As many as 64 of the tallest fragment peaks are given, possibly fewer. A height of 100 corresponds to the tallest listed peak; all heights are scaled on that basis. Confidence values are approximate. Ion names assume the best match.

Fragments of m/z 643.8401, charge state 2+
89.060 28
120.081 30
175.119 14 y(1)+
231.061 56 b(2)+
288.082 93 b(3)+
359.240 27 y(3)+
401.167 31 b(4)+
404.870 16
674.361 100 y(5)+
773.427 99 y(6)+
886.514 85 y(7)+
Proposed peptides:
#1 DDGLLVWEAIR (near certain)
Modifications: none
Molecular formula: C58H91N15O18
Mass error: -0.8 ppm
Protein: Polyunsaturated fatty acid 5-lipoxygenase (ALOX5, P09917)
Taxon: Homo sapiens
Neutral mass: 1285.666 Da

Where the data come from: Material from Homo sapiens was analysed. Quantitative label-free proteomics of neutrophil extracellular trap (NET) proteins released by ultra-pure neutrophils stimulated with PMA (NOX2-dependent) or the calcium ionophore A23187 (NOX2-independent) for 4 h. These runs hold NETs from three healthy donors, each stimulated with both agonists; the wider study also compares rheumatoid arthritis and lupus neutrophils. Sample details: material: neutrophil extracellular trap proteins (nuclease-released); treatment: PMA (phorbol 12-myristate 13-acetate); dose: 50 nM; time: 4 h stimulation; medium: RPMI 1640 with 2% human AB serum. Digestion was done with trypsin. Instrument = Q Exactive.